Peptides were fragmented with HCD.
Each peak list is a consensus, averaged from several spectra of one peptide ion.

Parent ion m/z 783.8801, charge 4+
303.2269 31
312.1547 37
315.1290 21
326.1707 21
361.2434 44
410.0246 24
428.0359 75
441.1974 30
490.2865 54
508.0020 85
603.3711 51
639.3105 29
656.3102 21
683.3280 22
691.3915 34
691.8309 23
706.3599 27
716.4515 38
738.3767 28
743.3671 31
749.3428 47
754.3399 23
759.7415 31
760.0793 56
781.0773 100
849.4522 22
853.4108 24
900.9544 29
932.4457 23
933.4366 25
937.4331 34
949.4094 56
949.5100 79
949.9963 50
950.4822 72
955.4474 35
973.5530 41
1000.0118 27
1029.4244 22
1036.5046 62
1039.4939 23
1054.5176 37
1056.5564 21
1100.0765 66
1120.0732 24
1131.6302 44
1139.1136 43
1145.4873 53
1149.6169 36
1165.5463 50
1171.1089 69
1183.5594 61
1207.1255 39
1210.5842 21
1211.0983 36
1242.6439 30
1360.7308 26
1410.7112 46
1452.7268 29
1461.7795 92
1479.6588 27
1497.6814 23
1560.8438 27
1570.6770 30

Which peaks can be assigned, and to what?
1461.7795: y14
1036.5046: b10-H3PO4
490.2865: y4
603.3711: y5
361.2434: y3
1131.6302: y10
973.5530: y8
716.4515: y6
312.1547: b3
441.1974: b4
1560.8438: y15
1000.0118: y19^2+
1360.7308: y13
849.4522: y16^2+
1056.5564: y20^2+
315.1290: internal-QAD

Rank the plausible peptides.
#1 PDVEQADVS[Phospho]ITEAHVTGTASAEQLIETIK [0.99]

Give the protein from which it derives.
Copper-exporting P-type ATPase (copA, Q59385), residues 29 to 57.

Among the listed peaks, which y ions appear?
y3, y4, y5, y6, y8, y10, y13, y14, y15, y16, y19 and y20.

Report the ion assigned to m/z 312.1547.
m/z 312.1547 is b3: the first 3 residues (PDV), charge 1+.